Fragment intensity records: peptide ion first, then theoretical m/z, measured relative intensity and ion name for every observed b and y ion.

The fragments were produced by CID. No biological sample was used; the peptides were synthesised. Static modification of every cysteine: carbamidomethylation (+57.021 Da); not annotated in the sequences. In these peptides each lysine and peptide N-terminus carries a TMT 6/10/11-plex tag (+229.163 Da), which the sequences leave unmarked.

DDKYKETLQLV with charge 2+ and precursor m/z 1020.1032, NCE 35
905.022 ... 1000 b9²⁺
961.564 ... 550 b10²⁺
790.495 ... 300 y9²⁺
840.992 ... 270 b8²⁺
848.008 ... 260 y10²⁺
733.927 ... 160 b6²⁺
784.450 ... 90 b7²⁺
460.224 ... 60 b2
669.405 ... 50 b5²⁺
1579.982 ... 50 y9
345.197 ... 40 b1
817.482 ... 30 b3
980.545 ... 30 b4
1222.724 ... 30 y8
1059.661 ... 20 y7
1695.009 ... 20 y10
611.866 ... 10 y8²⁺
1337.803 ... 10 b5
1466.846 ... 10 b6

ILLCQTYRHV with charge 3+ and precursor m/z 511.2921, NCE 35
707.895 ... 1000 b9²⁺
569.422 ... 810 b3
639.366 ... 720 b8²⁺
675.357 ... 540 y5
456.338 ... 510 b2
574.310 ... 390 y4
803.416 ... 250 y6
729.453 ... 230 b4
482.227 ... 180 y7²⁺
411.246 ... 110 y3
338.182 ... 100 y5²⁺
255.145 ... 70 y2
343.254 ... 70 b1
402.212 ... 60 y6²⁺
857.512 ... 60 b5
287.658 ... 40 y4²⁺
963.447 ... 30 y7
538.769 ... 20 y8²⁺
595.311 ... 20 y9²⁺
958.559 ... 20 b6

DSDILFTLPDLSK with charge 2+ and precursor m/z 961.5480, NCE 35
788.472 ... 1000 y5
547.256 ... 710 b3
576.392 ... 610 y3
920.493 ... 410 b6
773.424 ... 390 b5
1002.603 ... 330 y7
1149.672 ... 320 y8
660.340 ... 300 b4
901.556 ... 280 y6
1021.540 ... 280 b7
1375.840 ... 280 y10
789.453 ... 260 y12²⁺
1134.624 ... 250 b8
1346.704 ... 230 b10
1262.756 ... 220 y9
463.308 ... 100 y2
376.276 ... 80 y1
345.197 ... 50 b1
691.419 ... 40 y4
1577.899 ... 40 y12
432.229 ... 30 b2
575.339 ... 30 y8²⁺
631.882 ... 30 y9²⁺
1459.788 ... 30 b11
1490.867 ... 20 y11
1546.820 ... 10 b12

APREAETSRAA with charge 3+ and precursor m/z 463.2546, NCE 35
505.273 ... 1000 y5
442.245 ... 895 b6²⁺
277.684 ... 579 b3²⁺
544.278 ... 579 y10²⁺
301.207 ... 474 b1
634.315 ... 474 y6
536.285 ... 421 b8²⁺
404.225 ... 369 y4
492.769 ... 369 b7²⁺
705.353 ... 369 y7
342.206 ... 316 b4²⁺
834.395 ... 211 y8
377.724 ... 158 b5²⁺
398.260 ... 105 b2
317.193 ... 53 y3

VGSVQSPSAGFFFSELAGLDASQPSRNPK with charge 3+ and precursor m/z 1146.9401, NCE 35
607.346 ... 1000 y9²⁺
1326.685 ... 1000 y23²⁺
1555.791 ... 857 y28²⁺
1483.764 ... 833 y26²⁺
927.557 ... 524 y6
1370.201 ... 524 y24²⁺
1213.685 ... 500 y9
787.451 ... 452 b6
1498.818 ... 428 y12
700.419 ... 381 b5
1426.724 ... 381 b26²⁺
1097.079 ... 357 y18²⁺
473.328 ... 333 y2
1540.800 ... 310 b13
841.973 ... 286 y14²⁺
1328.712 ... 286 y10
1278.158 ... 262 y22²⁺
572.361 ... 238 b4
971.536 ... 238 b8
1042.573 ... 238 b9
1199.124 ... 238 y20²⁺
1434.230 ... 238 y25²⁺
1023.544 ... 214 y17²⁺
1246.663 ... 214 b11
1055.616 ... 190 y7
1393.731 ... 190 b12
376.276 ... 167 y1
785.431 ... 167 y13²⁺
950.010 ... 167 y16²⁺
1099.594 ... 167 b10
1756.874 ... 167 b15
1940.996 ... 167 b17
464.282 ... 143 y6²⁺
571.828 ... 143 y8²⁺
1234.642 ... 143 y21²⁺
1682.939 ... 143 y14
587.371 ... 119 y3
664.860 ... 119 y10²⁺
749.912 ... 119 y12²⁺
884.504 ... 119 b7
1569.855 ... 119 y13
1869.958 ... 119 b16
830.505 ... 95 y5
1527.280 ... 95 y27²⁺
1627.832 ... 95 b14
1899.013 ... 95 y16
906.494 ... 71 y15²⁺
329.239 ... 48 b1
743.473 ... 48 y4
1142.648 ... 48 y8
1441.796 ... 48 y11
1811.981 ... 48 y15
372.240 ... 24 y4²⁺
386.260 ... 24 b2

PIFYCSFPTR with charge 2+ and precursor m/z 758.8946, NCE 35
1077.482 ... 1000 y8
587.375 ... 840 b3
440.307 ... 690 b2
1144.570 ... 660 b7
930.414 ... 640 y7
997.501 ... 420 b6
1342.670 ... 360 b9
595.787 ... 270 y9²⁺
910.469 ... 270 b5
1190.566 ... 260 y9
607.320 ... 250 y5
767.350 ... 220 y6
520.288 ... 210 y4
373.219 ... 200 y3
327.223 ... 40 b1
304.164 ... 30 y5²⁺
465.711 ... 20 y7²⁺
276.167 ... 10 y2
384.179 ... 10 y6²⁺
539.245 ... 10 y8²⁺

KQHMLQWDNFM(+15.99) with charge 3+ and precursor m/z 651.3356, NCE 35
893.977 ... 1000 b10²⁺
820.443 ... 800 b9²⁺
763.421 ... 440 b8²⁺
612.868 ... 240 b6²⁺
705.908 ... 230 b7²⁺
548.839 ... 200 b5²⁺
587.428 ... 180 b1
313.122 ... 100 y2
542.192 ... 100 y4
427.165 ... 90 y3
492.297 ... 50 b4²⁺
619.260 ... 50 y9²⁺
728.271 ... 40 y5
715.487 ... 20 b2
856.329 ... 20 y6
683.289 ... 10 y10²⁺

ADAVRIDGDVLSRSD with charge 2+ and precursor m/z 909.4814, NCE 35
842.963 ... 1000 b14²⁺
970.552 ... 869 b7
848.411 ... 829 y8
676.362 ... 724 y6
1142.600 ... 710 b9
701.868 ... 631 y13²⁺
799.447 ... 303 b13²⁺
416.234 ... 145 b2
855.525 ... 132 b6
742.441 ... 118 b5
721.396 ... 92 b12²⁺
791.389 ... 79 y7
571.804 ... 66 b9²⁺
1402.729 ... 66 y13
487.271 ... 53 b3
759.381 ... 53 y14²⁺
963.438 ... 53 y9
301.207 ... 39 b1
485.780 ... 39 b7²⁺
577.294 ... 39 y5
586.340 ... 39 b4
621.338 ... 39 b10²⁺
666.349 ... 39 y12²⁺
1027.573 ... 39 b8
1076.522 ... 39 y10
1241.669 ... 39 b10
464.210 ... 26 y4
482.223 ... 26 y9²⁺
514.290 ... 26 b8²⁺
616.815 ... 26 y11²⁺
1354.753 ... 26 b11
377.178 ... 13 y3
1441.785 ... 13 b12
1517.755 ... 13 y14

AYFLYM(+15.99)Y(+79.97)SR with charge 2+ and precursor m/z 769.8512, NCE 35
724.423 ... 1000 b4
611.339 ... 810 b3
887.486 ... 730 b5
464.271 ... 690 b2
815.279 ... 520 y5
1075.432 ... 500 y7
301.207 ... 480 b1
928.363 ... 440 y6
1238.495 ... 430 y8
1034.522 ... 280 b6
652.216 ... 260 y4
505.181 ... 200 y3
1364.583 ... 130 b8
1277.552 ... 80 b7
262.151 ... 30 y2
619.751 ... 30 y8²⁺

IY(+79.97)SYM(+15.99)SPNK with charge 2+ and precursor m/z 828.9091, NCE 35
587.371 ... 1000 y3
674.403 ... 500 y4
376.276 ... 420 y1
984.502 ... 350 y6
821.439 ... 330 y5
983.415 ... 300 b5
836.379 ... 180 b4
586.284 ... 160 b2
673.316 ... 120 b3
1281.542 ... 120 b8
1071.534 ... 110 y7
343.254 ... 100 b1
1070.447 ... 100 b6
1314.564 ... 80 y8
490.319 ... 60 y2
1167.500 ... 50 b7

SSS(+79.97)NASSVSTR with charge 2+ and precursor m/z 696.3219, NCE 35
821.411 ... 1000 y8
549.299 ... 380 y5
636.331 ... 320 y6
1217.525 ... 260 b10
756.313 ... 250 b5
462.267 ... 200 y4
363.199 ... 190 y3
707.368 ... 190 y7
1029.445 ... 160 b8
317.202 ... 120 b1
685.276 ... 120 b4
404.234 ... 90 b2
988.410 ... 80 y9
276.167 ... 40 y2
354.188 ... 40 y7²⁺
571.233 ... 40 b3
930.377 ... 40 b7
1075.442 ... 40 y10
494.708 ... 30 y9²⁺
538.224 ... 30 y10²⁺
843.345 ... 30 b6
411.209 ... 20 y8²⁺
318.669 ... 10 y6²⁺

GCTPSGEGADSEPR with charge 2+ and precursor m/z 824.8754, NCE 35
1161.504 ... 1000 b10
488.246 ... 760 y4
272.172 ... 570 y2
1377.579 ... 550 b12
1101.481 ... 350 y11
918.419 ... 340 b7
731.332 ... 290 y7
548.270 ... 230 b3
732.355 ... 170 b5
447.222 ... 120 b2
789.376 ... 110 b6
917.396 ... 60 y9
1046.477 ... 60 b9
1202.528 ... 60 y12
1248.536 ... 50 b11
975.440 ... 40 b8
287.192 ... 30 b1
603.273 ... 30 y5
1004.428 ... 30 y10
1474.632 ... 30 b13
674.310 ... 20 y6
860.374 ... 20 y8
601.768 ... 10 y12²⁺
1362.559 ... 10 y13